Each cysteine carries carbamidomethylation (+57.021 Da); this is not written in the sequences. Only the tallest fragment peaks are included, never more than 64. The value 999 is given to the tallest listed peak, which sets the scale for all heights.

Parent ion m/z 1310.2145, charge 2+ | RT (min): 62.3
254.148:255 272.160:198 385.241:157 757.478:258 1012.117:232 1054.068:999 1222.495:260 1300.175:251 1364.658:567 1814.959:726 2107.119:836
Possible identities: {"ASLLQPPVPIMQAESNWPLLTVSK": "60%", "anything else": "40%"}
Measured neutral mass: 2618.414 Da
Labelled peaks: 757.48 y7; 2107.12 y19; 1054.07 y19 2+; 272.16 b3 +ASL; 385.24 b4 +L; 254.15 b3-H2O

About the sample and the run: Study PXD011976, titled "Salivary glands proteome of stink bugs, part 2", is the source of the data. The sample under study is from Nezara viridula. Sample details: material: salivary glands; sex and stage: mature female; extract: soluble protein extract, trypsin digest. Cleavage enzyme: trypsin. Acquisition instrument: Q Exactive Plus.